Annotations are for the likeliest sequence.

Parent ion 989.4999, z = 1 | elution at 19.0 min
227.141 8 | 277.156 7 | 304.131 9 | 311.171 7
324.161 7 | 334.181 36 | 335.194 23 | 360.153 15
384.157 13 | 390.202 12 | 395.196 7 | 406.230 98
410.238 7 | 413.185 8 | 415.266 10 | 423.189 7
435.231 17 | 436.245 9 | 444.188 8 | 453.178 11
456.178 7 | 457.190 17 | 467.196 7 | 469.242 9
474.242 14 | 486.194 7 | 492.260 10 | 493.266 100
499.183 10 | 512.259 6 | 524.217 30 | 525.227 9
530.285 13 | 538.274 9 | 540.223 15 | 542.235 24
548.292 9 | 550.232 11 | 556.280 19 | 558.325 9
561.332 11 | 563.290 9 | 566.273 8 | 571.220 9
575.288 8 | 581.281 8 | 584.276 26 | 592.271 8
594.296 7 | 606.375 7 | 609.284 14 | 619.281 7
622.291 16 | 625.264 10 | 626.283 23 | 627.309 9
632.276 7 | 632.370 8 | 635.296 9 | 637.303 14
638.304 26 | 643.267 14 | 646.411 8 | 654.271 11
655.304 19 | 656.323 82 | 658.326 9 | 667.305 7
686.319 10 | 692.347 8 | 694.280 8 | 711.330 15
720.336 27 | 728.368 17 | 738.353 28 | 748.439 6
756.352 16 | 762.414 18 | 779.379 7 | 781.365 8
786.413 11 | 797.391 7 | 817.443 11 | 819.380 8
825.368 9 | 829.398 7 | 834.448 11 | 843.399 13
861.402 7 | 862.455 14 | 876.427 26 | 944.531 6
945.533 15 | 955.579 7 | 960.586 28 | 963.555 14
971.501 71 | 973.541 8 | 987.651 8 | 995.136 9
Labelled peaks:
mz,ion
493.266,y5
406.230,y4
656.323,y6
971.501,parent-18
334.181,b3
738.353,b7-18
638.304,y6-18
584.276,b5
876.427,y8
335.194,y3
556.280,a5
655.304,b6
728.368,a7
756.352,b7
637.303,b6-18
843.399,b8
384.157,int(GYY)
627.309,a6
825.368,b8-18
566.273,b5-18
819.380,y7
423.189,int(YSAT)
Top candidate: IGYYSATSK
P(correct): 99%
Not ruled out: nothing close
Intensity explained: 44%
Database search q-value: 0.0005
From protein: Constitutive coactivator of PPAR-gamma-like protein 1 (FAM120A, Q9NZB2)
Protein positions: 325-333
Protein's organism: Homo sapiens

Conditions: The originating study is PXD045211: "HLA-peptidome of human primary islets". Species: Homo sapiens. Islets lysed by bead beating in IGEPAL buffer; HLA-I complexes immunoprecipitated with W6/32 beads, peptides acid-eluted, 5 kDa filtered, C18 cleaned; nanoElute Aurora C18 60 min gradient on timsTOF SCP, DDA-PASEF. Experimental condition: material: pancreatic islets; clinical group: non-diabetic donor; treatment: none (untreated); extract: HLA class I-bound peptides (W6/32 immunoprecipitation). Proteolytic digestion was not part of the sample preparation. Data acquired on timsTOF SCP.